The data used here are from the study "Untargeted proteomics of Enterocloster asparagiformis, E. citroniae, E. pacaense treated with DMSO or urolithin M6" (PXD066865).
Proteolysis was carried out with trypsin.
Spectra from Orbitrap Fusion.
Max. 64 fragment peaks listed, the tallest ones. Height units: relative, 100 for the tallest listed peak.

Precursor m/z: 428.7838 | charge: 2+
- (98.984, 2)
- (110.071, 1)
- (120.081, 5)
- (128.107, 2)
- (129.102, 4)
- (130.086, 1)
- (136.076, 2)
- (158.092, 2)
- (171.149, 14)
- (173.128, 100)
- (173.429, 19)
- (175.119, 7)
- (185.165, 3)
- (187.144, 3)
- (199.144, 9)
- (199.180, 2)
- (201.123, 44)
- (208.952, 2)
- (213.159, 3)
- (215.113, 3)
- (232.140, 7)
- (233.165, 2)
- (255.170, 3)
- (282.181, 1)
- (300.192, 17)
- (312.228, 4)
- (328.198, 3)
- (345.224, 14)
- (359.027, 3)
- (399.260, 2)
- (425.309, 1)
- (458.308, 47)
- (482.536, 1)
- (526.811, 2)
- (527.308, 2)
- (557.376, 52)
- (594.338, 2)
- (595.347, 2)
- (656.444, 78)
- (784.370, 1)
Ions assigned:
  173.128 a2
  656.444 y6
  557.376 y5
  458.308 y4
  201.123 b2
  300.192 b3
  345.224 y3
  171.149 int VV-CO
  199.144 int VV
  175.119 y1
  232.140 y2
  312.228 int IVV
  215.113 y2-NH3
  328.198 y3-NH3
  213.159 int IV
  185.165 int IV-CO
  399.260 b4
  158.092 y1-NH3
  425.309 int IVVL
  282.181 b3-H2O
Rank 1: SIVVLIGR (firm, 99%)
Monoisotopic mass: 855.5542 Da
Bonds covered: 6 of 7
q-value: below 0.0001
Observed mass: 855.553 Da
Order not fixed by the main ion series: S1-I2